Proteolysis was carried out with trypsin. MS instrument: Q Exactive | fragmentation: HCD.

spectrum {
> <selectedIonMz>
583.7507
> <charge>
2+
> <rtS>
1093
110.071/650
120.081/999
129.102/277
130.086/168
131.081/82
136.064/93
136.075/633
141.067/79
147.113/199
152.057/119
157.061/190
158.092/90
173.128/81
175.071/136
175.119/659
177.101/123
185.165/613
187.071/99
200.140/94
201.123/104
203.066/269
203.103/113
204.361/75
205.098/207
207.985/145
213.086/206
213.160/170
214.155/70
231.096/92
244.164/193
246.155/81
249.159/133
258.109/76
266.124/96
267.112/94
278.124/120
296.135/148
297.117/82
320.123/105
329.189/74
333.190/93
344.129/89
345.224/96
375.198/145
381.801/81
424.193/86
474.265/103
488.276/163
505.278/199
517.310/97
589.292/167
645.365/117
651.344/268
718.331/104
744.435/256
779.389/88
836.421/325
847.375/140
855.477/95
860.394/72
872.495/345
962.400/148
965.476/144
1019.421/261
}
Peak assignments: 175.119 -> y1 +R, 246.155 -> y2 +A, 345.224 -> y3 +V, 474.265 -> y4 +E, 589.292 -> y5 +D, 718.331 -> y6 +E, 847.375 -> y7 +E, 424.193 -> y7^2+, 962.400 -> y8 +D, 1019.421 -> y9 +G, 205.098 -> b2 +FG, 320.123 -> b3 +D, 158.092 -> y1-17, 177.101 -> a2, 120.081 -> immonium F
Putative peptide: FGDEEDEVAR
Probability: 0.99
Modifications: none
Elemental formula: C48H71N13O21
Calculated mass: 1165.4887 Da
Precursor error: -1.6 ppm
Share of listed intensity explained: 29%
Observed mass: 1165.487 Da